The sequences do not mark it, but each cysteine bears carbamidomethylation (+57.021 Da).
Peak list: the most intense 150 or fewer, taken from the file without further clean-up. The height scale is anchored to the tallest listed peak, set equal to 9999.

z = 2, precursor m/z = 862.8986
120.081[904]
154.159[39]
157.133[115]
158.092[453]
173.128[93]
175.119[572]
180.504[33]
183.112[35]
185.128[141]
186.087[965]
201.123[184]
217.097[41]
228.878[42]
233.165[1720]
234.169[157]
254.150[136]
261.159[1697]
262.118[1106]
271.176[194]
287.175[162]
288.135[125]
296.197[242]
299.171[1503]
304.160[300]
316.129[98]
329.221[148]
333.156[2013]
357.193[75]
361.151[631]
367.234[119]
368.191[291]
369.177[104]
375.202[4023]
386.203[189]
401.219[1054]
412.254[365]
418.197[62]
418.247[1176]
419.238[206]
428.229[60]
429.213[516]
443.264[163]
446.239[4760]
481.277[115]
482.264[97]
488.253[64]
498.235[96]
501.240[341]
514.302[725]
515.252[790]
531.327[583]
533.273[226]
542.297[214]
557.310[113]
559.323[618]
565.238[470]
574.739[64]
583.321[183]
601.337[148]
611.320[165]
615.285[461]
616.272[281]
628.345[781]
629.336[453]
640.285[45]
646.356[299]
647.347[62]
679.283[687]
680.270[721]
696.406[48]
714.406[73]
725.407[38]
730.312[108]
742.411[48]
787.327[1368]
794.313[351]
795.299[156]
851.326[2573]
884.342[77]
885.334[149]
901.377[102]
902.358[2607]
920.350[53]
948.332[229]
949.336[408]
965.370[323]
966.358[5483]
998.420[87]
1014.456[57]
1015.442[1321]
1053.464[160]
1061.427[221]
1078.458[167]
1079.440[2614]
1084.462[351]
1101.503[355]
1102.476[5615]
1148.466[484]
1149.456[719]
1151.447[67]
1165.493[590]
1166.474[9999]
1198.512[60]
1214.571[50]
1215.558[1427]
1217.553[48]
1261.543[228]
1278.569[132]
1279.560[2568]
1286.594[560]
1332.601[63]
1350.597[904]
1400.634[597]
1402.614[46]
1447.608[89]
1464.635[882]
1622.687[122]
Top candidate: IFNAISLN(deam)GDNM(ox)NER, firm
Modified residues: deamidation on N8 and oxidation on M12 | Molecular formula: C71H113N21O27S | Backbone bonds with an ion: 12 of 14 | Residues whose order the peaks leave open: I1-F2, M12-N13
Peak identities: imm. F (120.081); int(AI-CO) (157.133); y1-NH3 (158.092); int(IS-CO) (173.128); y1 (175.119); int(IS-H2O) (183.112); int(AI) (185.128); int(NA) (186.087); int(IS) (201.123); a2 (233.165); a2 M+1 (234.169); b2 (261.159); int(FN) (262.118); int(NAI) (299.171); y2 (304.160); int(FNA) (333.156); b3-H2O (357.193); b3 (375.202); int(NAIS) (386.203); a4 (418.247); b4-H2O (428.229); b4-NH3 (429.213); b4 (446.239); y4-CH4SO (501.240); a5 (531.327); b5-NH3 (542.297); b5 (559.323); y4 (565.238); y10-H2O++ (574.739); y5-CH4SO (615.285); b6-H2O (628.345); y11++ (640.285); b6 (646.356); y5 (679.283); y6-CH4SO (730.312); b7-NH3 (742.411); y7-CH4SO (787.327); y6 (794.313); y7 (851.326); y8-CH4SO (902.358); y8-NH3 (949.336); y8 (966.358); y9-CH4SO (1015.442); y9-H2O (1061.427); y9 (1079.440); y10-CH4SO (1102.476); y10-H2O (1148.466); y10-NH3 (1149.456); y10 (1166.474); y11-CH4SO (1215.558); y11-H2O (1261.543); y11 (1279.560); y12-CH4SO (1286.594); y12 (1350.597); y13-CH4SO (1400.634); y13-NH3 (1447.608); y13 (1464.635)

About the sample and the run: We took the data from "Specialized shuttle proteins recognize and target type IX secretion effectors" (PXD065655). Sample: Flavobacterium johnsoniae. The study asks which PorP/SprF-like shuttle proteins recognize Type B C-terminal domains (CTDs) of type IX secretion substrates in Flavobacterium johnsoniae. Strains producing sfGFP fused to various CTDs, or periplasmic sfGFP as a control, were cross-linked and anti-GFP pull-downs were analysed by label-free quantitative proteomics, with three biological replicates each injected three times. Recorded for this sample: strain: CJ1827 (streptomycin-resistant derivative of ATCC 17061); material: cell lysate; medium: Casitone Yeast Extract (CYE); extract: anti-GFP co-immunoprecipitation after DSSO cross-linking. For digestion, trypsin was used. The instrument used was Q Exactive Plus. Fragments with a clear isotope pattern were recalculated as singly charged ions.